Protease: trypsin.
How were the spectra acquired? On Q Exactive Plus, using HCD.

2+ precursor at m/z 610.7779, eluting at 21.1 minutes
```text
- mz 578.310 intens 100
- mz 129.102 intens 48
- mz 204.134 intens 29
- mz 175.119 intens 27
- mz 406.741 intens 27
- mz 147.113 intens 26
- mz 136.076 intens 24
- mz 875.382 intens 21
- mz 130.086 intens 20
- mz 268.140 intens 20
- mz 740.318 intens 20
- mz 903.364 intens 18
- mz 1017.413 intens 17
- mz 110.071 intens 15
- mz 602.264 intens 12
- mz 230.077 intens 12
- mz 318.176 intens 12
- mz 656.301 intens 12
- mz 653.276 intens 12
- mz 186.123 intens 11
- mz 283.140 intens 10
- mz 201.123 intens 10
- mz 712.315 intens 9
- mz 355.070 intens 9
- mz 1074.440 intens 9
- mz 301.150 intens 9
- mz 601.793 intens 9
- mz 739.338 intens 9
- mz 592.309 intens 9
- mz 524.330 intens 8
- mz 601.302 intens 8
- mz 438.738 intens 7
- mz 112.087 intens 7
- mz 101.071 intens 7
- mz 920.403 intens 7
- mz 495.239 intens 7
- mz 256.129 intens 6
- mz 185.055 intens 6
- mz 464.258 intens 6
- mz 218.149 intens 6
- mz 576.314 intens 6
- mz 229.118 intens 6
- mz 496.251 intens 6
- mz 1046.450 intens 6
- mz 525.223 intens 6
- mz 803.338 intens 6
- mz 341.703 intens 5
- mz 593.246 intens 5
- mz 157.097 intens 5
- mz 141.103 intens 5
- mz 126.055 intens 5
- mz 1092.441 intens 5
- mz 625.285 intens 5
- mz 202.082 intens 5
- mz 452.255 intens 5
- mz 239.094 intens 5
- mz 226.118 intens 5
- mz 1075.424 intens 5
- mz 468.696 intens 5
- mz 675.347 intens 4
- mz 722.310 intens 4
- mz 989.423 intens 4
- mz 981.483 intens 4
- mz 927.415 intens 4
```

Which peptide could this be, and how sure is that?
{"(pyro)-QRPC(cam)QSYNGK": "secure, 99%"}

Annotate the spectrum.
147.113 (y1), 204.134 (y2), 318.176 (y3), 268.140 (b2), 525.223 (b4), 653.276 (b5), 740.318 (b6), 1017.413 (b8), 1074.440 (b9), 129.102 (y1-H2O), 130.086 (y1-NH3), 186.123 (y2-H2O), 301.150 (y3-NH3), 468.696 (y8-NH3++), 625.285 (a5), 712.315 (a6), 989.423 (a8), 1046.450 (a9), 602.264 (precursor-NH3++), 101.071 (imm Q), 112.087 (imm R-NH3), 136.076 (imm Y)

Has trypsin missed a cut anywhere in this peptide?
No missed cleavages.

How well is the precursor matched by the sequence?
From the calculated m/z, 610.7775, an error of +0.7 ppm follows.

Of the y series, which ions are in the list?
y1, y2 and y3.